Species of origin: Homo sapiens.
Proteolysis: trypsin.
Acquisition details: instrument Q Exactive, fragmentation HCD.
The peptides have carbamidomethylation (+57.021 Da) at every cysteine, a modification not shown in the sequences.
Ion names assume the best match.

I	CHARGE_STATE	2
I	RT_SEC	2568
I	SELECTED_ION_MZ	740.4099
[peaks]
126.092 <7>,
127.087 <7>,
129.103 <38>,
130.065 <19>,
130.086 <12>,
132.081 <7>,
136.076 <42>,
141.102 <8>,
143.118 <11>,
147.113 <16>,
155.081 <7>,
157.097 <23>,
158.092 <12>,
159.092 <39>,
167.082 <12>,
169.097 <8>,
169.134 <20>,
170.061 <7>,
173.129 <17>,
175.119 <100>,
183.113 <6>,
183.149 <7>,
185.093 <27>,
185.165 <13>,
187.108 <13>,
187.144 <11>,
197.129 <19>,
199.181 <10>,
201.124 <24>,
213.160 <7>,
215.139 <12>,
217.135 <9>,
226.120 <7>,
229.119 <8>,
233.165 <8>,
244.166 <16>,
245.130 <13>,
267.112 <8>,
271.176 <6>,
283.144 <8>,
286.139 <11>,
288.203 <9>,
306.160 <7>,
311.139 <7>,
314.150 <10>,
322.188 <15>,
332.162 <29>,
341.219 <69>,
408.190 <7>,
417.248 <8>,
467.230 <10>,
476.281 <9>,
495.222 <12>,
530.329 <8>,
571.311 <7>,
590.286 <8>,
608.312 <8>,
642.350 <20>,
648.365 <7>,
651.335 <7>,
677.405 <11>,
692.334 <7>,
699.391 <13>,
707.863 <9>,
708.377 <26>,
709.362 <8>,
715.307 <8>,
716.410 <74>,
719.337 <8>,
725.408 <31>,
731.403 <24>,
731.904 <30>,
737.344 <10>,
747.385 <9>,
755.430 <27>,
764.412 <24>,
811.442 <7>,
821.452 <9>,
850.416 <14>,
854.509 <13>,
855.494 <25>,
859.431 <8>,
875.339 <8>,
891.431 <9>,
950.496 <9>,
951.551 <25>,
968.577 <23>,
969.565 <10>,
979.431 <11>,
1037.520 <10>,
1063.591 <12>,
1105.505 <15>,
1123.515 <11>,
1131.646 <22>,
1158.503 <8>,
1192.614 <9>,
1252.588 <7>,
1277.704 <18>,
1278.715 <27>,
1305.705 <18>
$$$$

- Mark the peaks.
  136.076 is Imm-Y, 157.097 is a2, 158.092 is y1-NH3, 167.082 is b2-H2O, 175.119 is y1, 185.093 is b2, 217.135 is internal PF-CO, 245.130 is internal PF, 271.176 is y2-NH3, 283.144 is internal FY-CO, 288.203 is y2, 311.139 is internal FY, 314.150 is b3-H2O, 332.162 is b3, 408.190 is internal PFY, 467.230 is a4, 495.222 is b4, 608.312 is b5, 648.365 is y10++, 699.391 is y6-NH3, 716.410 is y6, 731.403 is prec-H2O++, 731.904 is prec-NH3++, 747.385 is b6-NH3, 764.412 is b6, 854.509 is y7-H2O, 855.494 is y7-NH3, 968.577 is y8-NH3, 1192.614 is b10, 1277.704 is a11, 1278.715 is a11 iso1, 1305.705 is b11

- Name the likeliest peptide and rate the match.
  - SPFYLRPPSFLR: 99%

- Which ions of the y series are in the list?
  y1, y2, y6 and y10.